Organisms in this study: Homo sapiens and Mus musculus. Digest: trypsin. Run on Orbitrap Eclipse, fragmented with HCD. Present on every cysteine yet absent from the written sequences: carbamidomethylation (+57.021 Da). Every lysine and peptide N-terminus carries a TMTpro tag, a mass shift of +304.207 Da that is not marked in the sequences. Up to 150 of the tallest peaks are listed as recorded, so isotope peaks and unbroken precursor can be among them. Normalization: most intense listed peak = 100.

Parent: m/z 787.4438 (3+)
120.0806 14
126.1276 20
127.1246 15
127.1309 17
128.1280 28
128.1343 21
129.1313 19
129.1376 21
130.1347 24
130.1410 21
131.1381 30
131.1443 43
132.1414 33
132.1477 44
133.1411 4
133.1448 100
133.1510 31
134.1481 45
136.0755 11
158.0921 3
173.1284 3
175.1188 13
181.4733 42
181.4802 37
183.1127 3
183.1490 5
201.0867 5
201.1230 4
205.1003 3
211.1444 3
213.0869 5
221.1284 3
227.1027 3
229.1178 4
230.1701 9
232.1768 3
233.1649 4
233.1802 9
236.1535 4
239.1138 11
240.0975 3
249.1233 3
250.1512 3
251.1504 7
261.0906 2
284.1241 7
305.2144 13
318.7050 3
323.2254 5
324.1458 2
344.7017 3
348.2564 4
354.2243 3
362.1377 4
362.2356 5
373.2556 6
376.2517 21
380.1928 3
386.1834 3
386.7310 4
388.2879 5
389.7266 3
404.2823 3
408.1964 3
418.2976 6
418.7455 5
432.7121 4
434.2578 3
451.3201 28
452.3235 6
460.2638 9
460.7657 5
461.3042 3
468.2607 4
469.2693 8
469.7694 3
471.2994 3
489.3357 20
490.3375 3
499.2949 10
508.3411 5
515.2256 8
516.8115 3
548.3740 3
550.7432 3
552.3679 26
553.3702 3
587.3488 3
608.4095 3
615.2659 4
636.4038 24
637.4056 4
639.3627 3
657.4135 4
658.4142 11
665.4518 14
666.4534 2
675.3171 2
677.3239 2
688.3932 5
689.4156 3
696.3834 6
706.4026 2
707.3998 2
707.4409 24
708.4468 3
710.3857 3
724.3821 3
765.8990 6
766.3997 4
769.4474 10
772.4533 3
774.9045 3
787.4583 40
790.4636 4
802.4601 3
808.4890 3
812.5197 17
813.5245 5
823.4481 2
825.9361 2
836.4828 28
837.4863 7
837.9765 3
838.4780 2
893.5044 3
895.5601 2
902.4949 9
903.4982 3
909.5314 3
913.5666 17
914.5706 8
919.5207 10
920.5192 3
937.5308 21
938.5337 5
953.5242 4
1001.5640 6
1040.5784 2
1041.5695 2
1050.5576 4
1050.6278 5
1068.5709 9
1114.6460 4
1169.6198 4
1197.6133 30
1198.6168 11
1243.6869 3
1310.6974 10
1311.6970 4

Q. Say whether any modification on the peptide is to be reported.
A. Modifications to report: none.

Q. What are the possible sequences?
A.
#1 ALFAETMELHTFLTK [99%]

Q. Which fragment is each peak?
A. 120.0806 is imm(F), 126.1276 is reporter, 127.1246 is reporter, 127.1309 is reporter, 128.1280 is reporter, 128.1343 is reporter, 129.1313 is reporter, 129.1376 is reporter, 130.1347 is reporter, 130.1410 is reporter, 131.1381 is reporter, 131.1443 is reporter, 132.1414 is reporter, 132.1477 is reporter, 133.1411 is reporter, 133.1448 is reporter, 133.1510 is reporter, 134.1481 is reporter, 201.0867 is internal-AE, 221.1284 is internal-TF-CO, 239.1138 is internal-HT, 249.1233 is internal-TF, 251.1504 is internal-LH, 261.0906 is internal-ME, 305.2144 is cleaved tag, 348.2564 is a(1)+, 362.1377 is internal-ETM, 376.2517 is b(1)+, 380.1928 is internal-ELH, 386.1834 is internal-HTF, 451.3201 is y(1)+, 452.3235 is y(1)+ M+1, 489.3357 is b(2)+, 490.3375 is b(2)+ M+1, 516.8115 is y(6)-H2O++, 552.3679 is y(2)+, 553.3702 is y(2)+ M+1, 608.4095 is a(3)+, 636.4038 is b(3)+, 637.4056 is b(3)+ M+1, 665.4518 is y(3)+, 666.4534 is y(3)+ M+1, 707.4409 is b(4)+, 708.4468 is b(4)+ M+1, 724.3821 is b(10)++, 765.8990 is b(11)-H2O++, 766.3997 is b(11)-H2O++ M+1, 774.9045 is b(11)++, 808.4890 is a(5)+, 812.5197 is y(4)+, 813.5245 is y(4)+ M+1, 836.4828 is b(5)+, 837.4863 is b(5)+ M+1, 895.5601 is y(5)-H2O+, 909.5314 is a(6)+, 913.5666 is y(5)+, 914.5706 is y(5)+ M+1, 919.5207 is b(6)-H2O+, 920.5192 is b(6)-H2O+ M+1, 937.5308 is b(6)+, 938.5337 is b(6)+ M+1, 1040.5784 is a(7)+, 1050.5576 is b(7)-H2O+, 1050.6278 is y(6)+, 1068.5709 is b(7)+, 1169.6198 is a(8)+, 1197.6133 is b(8)+, 1198.6168 is b(8)+ M+1, 1310.6974 is b(9)+, 1311.6970 is b(9)+ M+1